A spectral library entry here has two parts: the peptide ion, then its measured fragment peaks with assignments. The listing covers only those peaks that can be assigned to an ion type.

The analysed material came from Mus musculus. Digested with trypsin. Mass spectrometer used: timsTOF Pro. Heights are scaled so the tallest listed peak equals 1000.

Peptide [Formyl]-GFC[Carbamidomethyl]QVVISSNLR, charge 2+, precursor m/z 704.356
289.098, 51 int(C[Carbamidomethyl]Q)
388.162, 24 int(C[Carbamidomethyl]QV)
393.121, 190 b3+
402.243, 15 y3+
487.230, 13 int(C[Carbamidomethyl]QVV)
489.280, 94 y4+
499.288, 23 y9-H2O++
503.172, 46 b4-H2O+
521.180, 294 b4+
576.310, 444 y5+
592.254, 32 a5+
603.229, 58 b5-NH3+
620.249, 364 b5+
661.843, 12 y11++
672.365, 18 y6-NH3+
689.393, 651 y6+
719.319, 134 b6+
771.436, 53 y7-NH3+
788.462, 1000 y7+
869.522, 12 y8-H2O+
887.533, 437 y8+
998.566, 63 y9-NH3+
1015.590, 133 y9+
1158.584, 37 y10-NH3+
1175.620, 47 y10+
Assignment confidence: highly likely